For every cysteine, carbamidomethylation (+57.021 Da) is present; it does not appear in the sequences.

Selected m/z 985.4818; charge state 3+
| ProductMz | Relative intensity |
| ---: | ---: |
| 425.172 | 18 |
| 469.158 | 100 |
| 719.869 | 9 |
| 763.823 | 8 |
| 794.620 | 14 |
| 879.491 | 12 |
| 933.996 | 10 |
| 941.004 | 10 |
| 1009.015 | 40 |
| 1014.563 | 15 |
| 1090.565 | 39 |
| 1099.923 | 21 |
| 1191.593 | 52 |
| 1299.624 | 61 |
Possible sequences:
1. GLWSESDYGSDVIIGVFDTGIWPERR (confidence 60%)
Precursor neutral mass: 2953.424 Da
Assignments:
1299.624  y23++
1191.593  y21++
1009.015  y18++
1090.565  y19++
1014.563  y8+
879.491  y15++

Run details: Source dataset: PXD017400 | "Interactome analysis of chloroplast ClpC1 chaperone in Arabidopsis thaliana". Sample origin: Arabidopsis thaliana. The sample: material: rosette leaf, StrepTactin affinity eluate. Digest: trypsin. Spectra were acquired on Q Exactive.